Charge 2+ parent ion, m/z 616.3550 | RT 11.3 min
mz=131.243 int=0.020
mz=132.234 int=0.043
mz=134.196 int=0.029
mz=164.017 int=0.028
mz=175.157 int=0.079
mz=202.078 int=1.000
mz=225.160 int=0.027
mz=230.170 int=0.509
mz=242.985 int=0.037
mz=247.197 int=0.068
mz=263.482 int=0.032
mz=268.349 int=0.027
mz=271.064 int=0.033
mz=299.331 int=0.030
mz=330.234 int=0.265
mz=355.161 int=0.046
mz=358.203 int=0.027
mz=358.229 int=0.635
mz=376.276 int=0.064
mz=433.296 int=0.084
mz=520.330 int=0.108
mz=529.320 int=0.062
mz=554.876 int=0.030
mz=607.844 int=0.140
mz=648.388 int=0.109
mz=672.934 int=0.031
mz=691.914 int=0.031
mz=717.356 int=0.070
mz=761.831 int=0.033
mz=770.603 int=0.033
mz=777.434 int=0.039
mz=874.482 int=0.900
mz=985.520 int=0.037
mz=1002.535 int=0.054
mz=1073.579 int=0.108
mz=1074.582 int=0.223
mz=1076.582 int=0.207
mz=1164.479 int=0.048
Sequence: (tmt)-QPEQSGK(tmt), probability 0.99
Formula: C47[13C]8H92N12[15N]2O17
Error: -1.6 ppm
Measured neutral mass: 1230.695 Da
Stretches of unproven order: none
Labelled peaks:
* 230.170 = whole tag
* 330.234 = a(1)
* 355.161 = internal PEQ
* 358.229 = b(1)
* 376.276 = y(1)
* 433.296 = y(2)
* 520.330 = y(3)
* 607.844 = precursor-NH3++
* 648.388 = y(4)
* 777.434 = y(5)
* 874.482 = y(6)

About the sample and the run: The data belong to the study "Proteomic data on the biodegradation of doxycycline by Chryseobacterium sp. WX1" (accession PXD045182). The sample was prepared from Chryseobacterium sp. P567. The sample: strain: WX1; material: cells; time: 24 h; medium: doxycycline degradation medium. Proteins were digested with trypsin. Recorded with HCD fragmentation (instrument: Orbitrap Exploris 480).